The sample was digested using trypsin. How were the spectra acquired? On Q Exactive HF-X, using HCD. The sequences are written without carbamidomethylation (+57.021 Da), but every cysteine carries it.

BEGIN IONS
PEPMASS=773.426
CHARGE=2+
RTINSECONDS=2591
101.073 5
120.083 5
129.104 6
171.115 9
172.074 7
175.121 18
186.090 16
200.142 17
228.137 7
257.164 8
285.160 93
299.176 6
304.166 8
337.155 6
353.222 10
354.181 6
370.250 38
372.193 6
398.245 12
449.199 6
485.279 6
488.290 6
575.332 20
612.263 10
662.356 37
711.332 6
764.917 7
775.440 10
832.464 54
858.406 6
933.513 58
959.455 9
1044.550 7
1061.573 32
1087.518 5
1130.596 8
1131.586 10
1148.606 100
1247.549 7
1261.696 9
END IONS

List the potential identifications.
IGNISQTGISSAIER (confidence 99%)

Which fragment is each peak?
Q immonium (101.07); b2 (171.12); internal GN (172.07); y1 (175.12); internal NI-CO (200.14); internal NI (228.14); a3 (257.16); b3 (285.16); y2 (304.17); a4 (370.25); internal GNIS (372.19); b4 (398.25); b5 (485.28); y4 (488.29); y6 (662.36); prec-NH3++ (764.92); y7 (775.44); y8 (832.46); y9 (933.51); y10-NH3 (1044.55); y10 (1061.57); y11-H2O (1130.60); y11-NH3 (1131.59); y11 (1148.61); y12 (1261.70)

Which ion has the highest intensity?
The ion observed at m/z 1148.606 is y11. It represents the last 11 residues (SQTGISSAIER), charge 1+.

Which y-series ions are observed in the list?
y1, y2, y4, y6, y7, y8, y9, y10, y11 and y12.

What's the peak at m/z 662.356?
Identity of m/z 662.356: y6 - the last 6 residues (SSAIER), charge 1+.